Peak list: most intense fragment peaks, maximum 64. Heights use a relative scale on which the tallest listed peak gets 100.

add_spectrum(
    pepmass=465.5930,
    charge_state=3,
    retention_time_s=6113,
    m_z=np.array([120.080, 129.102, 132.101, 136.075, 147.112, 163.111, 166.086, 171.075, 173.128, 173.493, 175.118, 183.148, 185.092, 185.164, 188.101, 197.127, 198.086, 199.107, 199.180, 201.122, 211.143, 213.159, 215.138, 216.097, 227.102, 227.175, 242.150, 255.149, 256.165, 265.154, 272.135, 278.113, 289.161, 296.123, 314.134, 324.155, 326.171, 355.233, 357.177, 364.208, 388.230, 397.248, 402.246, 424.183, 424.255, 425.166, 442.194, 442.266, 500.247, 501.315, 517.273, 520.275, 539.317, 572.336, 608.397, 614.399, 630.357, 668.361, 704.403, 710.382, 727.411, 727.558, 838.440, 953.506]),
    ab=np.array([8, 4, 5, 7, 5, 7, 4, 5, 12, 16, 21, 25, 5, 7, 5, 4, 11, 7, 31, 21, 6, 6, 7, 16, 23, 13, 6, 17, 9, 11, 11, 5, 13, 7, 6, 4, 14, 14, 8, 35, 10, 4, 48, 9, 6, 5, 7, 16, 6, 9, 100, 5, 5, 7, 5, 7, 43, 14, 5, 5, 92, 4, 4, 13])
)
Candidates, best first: {"LIQSPEPLDLNR": "secure"}
Intensity explained: 72%; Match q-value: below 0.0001; Organism: Mus musculus; Precursor neutral mass: 1393.757 Da; Residues whose order the peaks leave open: none
Annotation: y1 (175.12), internal PL-CO (183.15), internal SP (185.09), internal QS-CO (188.10), internal QS-H2O (198.09), internal PE-CO (199.11), a2 (199.18), internal PL (211.14), internal QS (216.10), internal PE (227.10), b2 (227.18), internal IQ (242.15), y2-NH3 (272.14), y2 (289.16), internal SPE-H2O (296.12), internal SPE (314.13), internal PEP (324.16), internal PLD (326.17), b3 (355.23), y6(2+) (364.21), y3 (402.25), b4-H2O (424.26), internal QSPE (442.19), b4 (442.27), y4-NH3 (500.25), y4 (517.27), b5 (539.32), y5 (630.36), b6 (668.36), y6-NH3 (710.38), y6 (727.41), y7-H2O (838.44), y8 (953.51)

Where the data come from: Sample species: Mus musculus. Digestion was done with trypsin. The fragmentation method was HCD, and the measurements were made on Orbitrap Fusion Lumos.